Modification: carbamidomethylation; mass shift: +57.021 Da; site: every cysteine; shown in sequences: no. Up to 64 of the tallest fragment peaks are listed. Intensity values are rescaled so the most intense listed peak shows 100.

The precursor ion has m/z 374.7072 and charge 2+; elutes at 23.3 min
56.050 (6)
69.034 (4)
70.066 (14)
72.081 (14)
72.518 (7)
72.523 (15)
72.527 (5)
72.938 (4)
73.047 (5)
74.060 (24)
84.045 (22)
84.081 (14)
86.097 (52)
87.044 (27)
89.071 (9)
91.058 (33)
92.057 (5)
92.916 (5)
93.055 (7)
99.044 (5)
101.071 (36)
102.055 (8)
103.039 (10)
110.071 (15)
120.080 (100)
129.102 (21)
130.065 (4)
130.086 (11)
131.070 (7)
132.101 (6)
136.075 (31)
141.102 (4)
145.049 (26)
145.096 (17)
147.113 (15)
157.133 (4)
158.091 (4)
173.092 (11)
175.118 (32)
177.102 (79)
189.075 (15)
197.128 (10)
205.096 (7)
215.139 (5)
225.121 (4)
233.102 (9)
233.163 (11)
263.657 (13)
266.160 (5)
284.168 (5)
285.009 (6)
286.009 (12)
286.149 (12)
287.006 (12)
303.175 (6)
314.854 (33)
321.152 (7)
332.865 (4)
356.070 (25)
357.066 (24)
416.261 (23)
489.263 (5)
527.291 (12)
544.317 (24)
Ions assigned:
y1 175.118
y4 416.261
y5 544.317
b2 205.096
y1-NH3 158.091
y5-NH3 527.291
a2 177.102
immonium V 72.081
immonium Q-NH3 84.045
immonium Q 101.071
immonium F 120.080
Top hit: GFQVAAR (prob. 0.75)
Neutral mass: 747.400 Da

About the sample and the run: The sample is from Nitrospira moscoviensis. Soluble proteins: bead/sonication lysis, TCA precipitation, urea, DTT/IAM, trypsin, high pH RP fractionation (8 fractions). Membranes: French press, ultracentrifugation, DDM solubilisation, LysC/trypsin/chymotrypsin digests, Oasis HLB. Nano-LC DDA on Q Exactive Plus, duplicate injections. Sample details: run type: fraction series; strain: M-1; genome: NZ_CP011801.1; material: cells; medium: NOB mineral salts medium with nitrite; setting: membrane bioreactor, steady state; extract: soluble protein fraction, high pH reversed-phase fractionated; fraction: high pH fraction 8. Proteolytic enzyme: trypsin.